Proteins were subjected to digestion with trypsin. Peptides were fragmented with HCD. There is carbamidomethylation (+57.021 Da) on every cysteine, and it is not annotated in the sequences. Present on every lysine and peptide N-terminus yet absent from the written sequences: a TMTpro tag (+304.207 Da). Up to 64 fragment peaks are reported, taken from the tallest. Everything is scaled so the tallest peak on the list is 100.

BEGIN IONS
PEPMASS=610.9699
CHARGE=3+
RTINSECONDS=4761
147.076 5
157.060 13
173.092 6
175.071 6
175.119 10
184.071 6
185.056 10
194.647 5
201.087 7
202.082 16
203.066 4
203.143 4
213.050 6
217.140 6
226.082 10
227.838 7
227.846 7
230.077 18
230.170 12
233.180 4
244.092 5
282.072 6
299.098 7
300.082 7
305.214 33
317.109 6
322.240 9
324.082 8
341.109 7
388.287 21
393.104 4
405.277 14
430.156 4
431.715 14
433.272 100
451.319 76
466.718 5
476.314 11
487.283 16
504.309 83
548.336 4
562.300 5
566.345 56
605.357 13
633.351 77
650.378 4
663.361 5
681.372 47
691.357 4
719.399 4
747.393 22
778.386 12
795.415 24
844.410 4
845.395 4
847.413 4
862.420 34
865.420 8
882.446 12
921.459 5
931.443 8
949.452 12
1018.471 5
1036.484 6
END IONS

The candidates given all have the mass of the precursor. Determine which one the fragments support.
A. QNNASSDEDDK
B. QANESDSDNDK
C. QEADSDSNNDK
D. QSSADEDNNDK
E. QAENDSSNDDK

E
The matched b and y ions number 4 for A, 9 for B, 4 for C, 3 for D and 12 for E.

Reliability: 0.99
Labelled peaks:
  451.32 y1
  566.35 y2
  681.37 y3
  795.42 y4
  882.45 y5
  433.27 b1
  504.31 b2
  633.35 b3
  747.39 b4
  862.42 b5
  949.45 b6
  1036.48 b7
  548.34 y2-H2O
  663.36 y3-H2O
  778.39 y4-NH3
  865.42 y5-NH3
  487.28 b2-NH3
  844.41 b5-H2O
  845.40 b5-NH3
  931.44 b6-H2O
  1018.47 b7-H2O
  405.28 a1
  476.31 a2
  605.36 a3
  719.40 a4
  921.46 a6
  147.08 internal SS-CO
  157.06 internal SS-H2O
  173.09 internal AE-CO
  175.07 internal SS
  184.07 internal SN-H2O
  185.06 internal DS-H2O
  201.09 internal AE
  202.08 internal SN
  203.07 internal DS
  226.08 internal EN-H2O
  230.08 internal ND
  244.09 internal EN
  299.10 internal NDS-H2O
  317.11 internal NDS
  430.16 internal AEND
  305.21 intact tag